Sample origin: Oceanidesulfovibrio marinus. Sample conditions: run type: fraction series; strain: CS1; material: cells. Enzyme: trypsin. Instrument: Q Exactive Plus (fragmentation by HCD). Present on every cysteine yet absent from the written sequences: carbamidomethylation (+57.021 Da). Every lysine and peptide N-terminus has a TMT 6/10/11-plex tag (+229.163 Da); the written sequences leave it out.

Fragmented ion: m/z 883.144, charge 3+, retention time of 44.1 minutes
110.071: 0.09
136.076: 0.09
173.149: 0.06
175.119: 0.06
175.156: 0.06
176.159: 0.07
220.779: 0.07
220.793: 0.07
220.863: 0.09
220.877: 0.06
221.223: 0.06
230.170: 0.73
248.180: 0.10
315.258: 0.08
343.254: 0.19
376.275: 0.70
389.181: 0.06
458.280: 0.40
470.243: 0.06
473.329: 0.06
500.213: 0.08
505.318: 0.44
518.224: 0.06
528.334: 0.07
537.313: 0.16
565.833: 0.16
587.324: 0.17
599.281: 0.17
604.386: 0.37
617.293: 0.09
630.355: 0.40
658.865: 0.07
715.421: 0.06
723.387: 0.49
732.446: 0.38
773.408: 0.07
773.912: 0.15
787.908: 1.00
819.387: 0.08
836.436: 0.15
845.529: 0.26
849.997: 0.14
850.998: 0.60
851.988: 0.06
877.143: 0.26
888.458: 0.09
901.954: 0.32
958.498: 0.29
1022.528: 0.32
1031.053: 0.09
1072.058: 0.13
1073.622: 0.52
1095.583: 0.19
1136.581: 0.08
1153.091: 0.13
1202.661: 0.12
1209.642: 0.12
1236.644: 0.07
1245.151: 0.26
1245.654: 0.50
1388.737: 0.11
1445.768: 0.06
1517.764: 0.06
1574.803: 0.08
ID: IDEWKEGEEPMLQVEK
Estimated confidence: 0.99
Mods: only the fixed ones
Elemental formula: C110[13C]12H194N23[15N]3O36S
Intensity explained: 72%
Cleavages seen: 15 of 15
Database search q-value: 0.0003
Order not shown by the fragments: none
Explained peaks:
110.071: 0.09 (?)
136.076: 0.09 (?)
173.149: 0.06 (?)
175.119: 0.06 (?)
175.156: 0.06 (?)
176.159: 0.07 (?)
220.779: 0.07 (?)
220.793: 0.07 (?)
220.863: 0.09 (?)
220.877: 0.06 (?)
221.223: 0.06 (?)
230.170: 0.73 (cleaved tag)
248.180: 0.10 (?)
315.258: 0.08 (a_1)
343.254: 0.19 (b_1)
376.275: 0.70 (y_1)
389.181: 0.06 (?)
458.280: 0.40 (b_2)
470.243: 0.06 (PMLQ internal)
473.329: 0.06 (?)
500.213: 0.08 (?)
505.318: 0.44 (y_2)
518.224: 0.06 (?)
528.334: 0.07 (?)
537.313: 0.16 (y_7 2+)
565.833: 0.16 (b_5 2+)
587.324: 0.17 (b_3)
599.281: 0.17 (?)
604.386: 0.37 (y_3)
617.293: 0.09 (?)
630.355: 0.40 (b_6 2+)
658.865: 0.07 (b_7 2+)
715.421: 0.06 (y_4-NH3)
723.387: 0.49 (b_8 2+)
732.446: 0.38 (y_4)
773.408: 0.07 (b_4)
773.912: 0.15 (?)
787.908: 1.00 (b_9 2+)
819.387: 0.08 (?)
836.436: 0.15 (b_10 2+)
845.529: 0.26 (y_5)
849.997: 0.14 (?)
850.998: 0.60 (?)
851.988: 0.06 (?)
877.143: 0.26 (p-H2O 3+)
888.458: 0.09 (?)
901.954: 0.32 (b_11 2+)
958.498: 0.29 (b_12 2+)
1022.528: 0.32 (b_13 2+)
1031.053: 0.09 (y_13 2+)
1072.058: 0.13 (b_14 2+)
1073.622: 0.52 (y_7)
1095.583: 0.19 (y_14 2+)
1136.581: 0.08 (b_15 2+)
1153.091: 0.13 (y_15 2+)
1202.661: 0.12 (y_8)
1209.642: 0.12 (?)
1236.644: 0.07 (?)
1245.151: 0.26 (?)
1245.654: 0.50 (?)
1388.737: 0.11 (y_10)
1445.768: 0.06 (b_8)
1517.764: 0.06 (y_11)
1574.803: 0.08 (b_9)